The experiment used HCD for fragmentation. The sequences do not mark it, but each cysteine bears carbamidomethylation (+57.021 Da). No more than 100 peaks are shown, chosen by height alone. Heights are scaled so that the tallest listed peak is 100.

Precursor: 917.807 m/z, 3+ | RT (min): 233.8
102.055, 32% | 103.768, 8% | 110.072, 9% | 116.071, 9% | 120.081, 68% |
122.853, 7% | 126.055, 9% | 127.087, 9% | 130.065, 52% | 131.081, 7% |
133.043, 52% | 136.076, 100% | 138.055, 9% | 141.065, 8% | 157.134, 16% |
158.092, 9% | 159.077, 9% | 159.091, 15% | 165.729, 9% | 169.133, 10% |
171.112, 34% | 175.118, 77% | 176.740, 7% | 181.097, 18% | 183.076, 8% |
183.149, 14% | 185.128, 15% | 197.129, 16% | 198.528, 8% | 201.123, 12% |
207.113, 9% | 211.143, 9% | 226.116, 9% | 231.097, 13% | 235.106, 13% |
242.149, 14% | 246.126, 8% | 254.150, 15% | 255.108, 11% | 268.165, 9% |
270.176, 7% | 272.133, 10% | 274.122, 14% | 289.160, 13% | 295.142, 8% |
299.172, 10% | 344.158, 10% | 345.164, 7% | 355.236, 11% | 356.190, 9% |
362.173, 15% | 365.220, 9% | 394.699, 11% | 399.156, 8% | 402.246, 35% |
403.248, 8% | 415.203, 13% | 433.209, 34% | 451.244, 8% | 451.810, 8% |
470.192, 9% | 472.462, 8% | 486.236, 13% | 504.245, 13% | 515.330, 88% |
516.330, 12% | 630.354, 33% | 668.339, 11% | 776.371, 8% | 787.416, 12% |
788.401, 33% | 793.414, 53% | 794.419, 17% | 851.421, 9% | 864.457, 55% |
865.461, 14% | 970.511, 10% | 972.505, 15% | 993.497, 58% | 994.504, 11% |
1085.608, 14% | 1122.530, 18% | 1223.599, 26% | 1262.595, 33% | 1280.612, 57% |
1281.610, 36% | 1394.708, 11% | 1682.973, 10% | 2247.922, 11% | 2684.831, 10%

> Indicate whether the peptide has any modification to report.
None.

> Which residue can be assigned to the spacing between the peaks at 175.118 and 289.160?
Observed 114.042, residue mass 114.043, matched to asparagine (N).

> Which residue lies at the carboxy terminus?
Arginine (R)

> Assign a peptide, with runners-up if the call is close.
LAPTYAAVNALCIIGTEEAYDIINR - secure, 99%

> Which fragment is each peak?
| m/z | ion |
|---|---|
| 136.076 | imm Y |
| 515.330 | y4 |
| 175.118 | y1 |
| 993.497 | y8 |
| 1280.612 | y11 |
| 864.457 | y7 |
| 793.414 | y6 |
| 133.043 | imm C(cam) |
| 1281.610 | y11 iso1 |
| 402.246 | y3 |
| 171.112 | int AV |
| 433.209 | int APTY |
| 630.354 | y5 |
| 1262.595 | y11-H2O |
| 102.055 | imm E |
| 1223.599 | y10 |
| 1122.530 | y9 |
| 794.419 | y6 iso1 |
| 157.134 | a2 |
| 185.128 | b2 |
| 972.505 | b10 |
| 242.149 | int AAV |
| 1085.608 | b11 |
| 274.122 | int LC |
| 865.461 | y7 iso1 |
| 231.097 | int TE |
| 504.245 | int PTYAA |
| 289.160 | y2 |
| 235.106 | int YA |
| 516.330 | y4 iso1 |
| 994.504 | y8 iso1 |
| 272.133 | y2-NH3 |
| 299.172 | int NAL |
| 365.220 | b4-H2O |
| 159.077 | int GT |
| 207.113 | int YA-CO |
| 356.190 | int AAVN |
| 158.092 | y1-NH3 |
| 246.126 | int LC-CO |
| 403.248 | y3 iso1 |
| 141.065 | int GT-H2O |
| 131.081 | int GT-CO |

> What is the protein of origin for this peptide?
Protein farnesyltransferase subunit beta (FNTB, P49356), residues 150 to 174.